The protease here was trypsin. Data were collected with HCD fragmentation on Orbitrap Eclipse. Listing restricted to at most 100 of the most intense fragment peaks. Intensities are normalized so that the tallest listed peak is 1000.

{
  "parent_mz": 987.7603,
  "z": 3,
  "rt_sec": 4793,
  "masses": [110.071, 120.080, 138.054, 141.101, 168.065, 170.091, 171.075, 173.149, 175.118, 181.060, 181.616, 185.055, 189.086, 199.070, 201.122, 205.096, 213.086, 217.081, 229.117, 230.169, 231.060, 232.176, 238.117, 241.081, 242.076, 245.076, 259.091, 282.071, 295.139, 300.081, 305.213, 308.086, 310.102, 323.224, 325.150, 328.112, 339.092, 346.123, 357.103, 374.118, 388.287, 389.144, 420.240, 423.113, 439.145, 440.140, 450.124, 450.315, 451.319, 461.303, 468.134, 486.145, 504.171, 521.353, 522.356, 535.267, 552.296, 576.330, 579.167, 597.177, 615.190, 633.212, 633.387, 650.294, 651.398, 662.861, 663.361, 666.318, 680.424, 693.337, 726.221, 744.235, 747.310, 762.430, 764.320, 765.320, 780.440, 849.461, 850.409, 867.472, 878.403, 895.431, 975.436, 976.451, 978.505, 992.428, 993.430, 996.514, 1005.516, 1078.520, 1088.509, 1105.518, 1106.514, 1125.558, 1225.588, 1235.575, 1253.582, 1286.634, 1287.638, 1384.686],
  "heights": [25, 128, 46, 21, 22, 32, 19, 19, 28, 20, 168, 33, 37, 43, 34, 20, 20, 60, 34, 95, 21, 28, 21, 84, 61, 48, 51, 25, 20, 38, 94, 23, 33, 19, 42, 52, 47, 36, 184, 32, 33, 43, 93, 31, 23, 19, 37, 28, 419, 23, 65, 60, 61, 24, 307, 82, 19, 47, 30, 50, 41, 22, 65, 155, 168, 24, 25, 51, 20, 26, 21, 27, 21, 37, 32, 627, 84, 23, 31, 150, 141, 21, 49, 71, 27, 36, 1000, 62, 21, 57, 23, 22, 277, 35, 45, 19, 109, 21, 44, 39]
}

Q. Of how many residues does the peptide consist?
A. Its length is 20 residues.

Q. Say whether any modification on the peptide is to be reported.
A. Yes. On the peptide: a TMTpro tag on the N-terminus, phosphorylation on S10 and a TMTpro tag on K20.

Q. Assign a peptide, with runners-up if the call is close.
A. {"(tmtpro)-DDDDIDLFGS(ph)DDEEESEEAK(tmtpro)": "firm"}

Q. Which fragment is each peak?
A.
* 120.080 = imm. F
* 189.086 = internal-ES-CO
* 199.070 = internal-ES-H2O
* 201.122 = internal-DI-CO
* 205.096 = internal-FG
* 217.081 = internal-ES
* 229.117 = internal-DI
* 231.060 = internal-DD
* 241.081 = internal-EE-H2O
* 245.076 = internal-DE
* 259.091 = internal-EE
* 305.213 = whole tag
* 328.112 = internal-EES-H2O
* 346.123 = internal-EES
* 374.118 = internal-DEE
* 420.240 = b(1)+
* 451.319 = y(1)+
* 522.356 = y(2)+
* 535.267 = b(2)+
* 633.387 = y(3)-H2O+
* 650.294 = b(3)+
* 651.398 = y(3)+
* 747.310 = b(4)-H2O+
* 762.430 = y(4)-H2O+
* 765.320 = b(4)+
* 780.440 = y(4)+
* 849.461 = y(5)-H2O+
* 850.409 = a(5)+
* 867.472 = y(5)+
* 878.403 = b(5)+
* 978.505 = y(6)-H2O+
* 993.430 = b(6)+
* 996.514 = y(6)+
* 1078.520 = a(7)+
* 1088.509 = b(7)-H2O+
* 1106.514 = b(7)+
* 1125.558 = y(7)+
* 1225.588 = a(8)+
* 1235.575 = b(8)-H2O+
* 1253.582 = b(8)+

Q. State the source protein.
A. Elongation factor 1-beta (EEF1B2, P24534), residues 97 to 116.

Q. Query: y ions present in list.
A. y1, y2, y3, y4, y5, y6 and y7.

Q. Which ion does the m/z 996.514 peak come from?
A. Assignment for m/z 996.514: y(6)+, i.e. the last 6 residues (ESEEAK), charge 1+.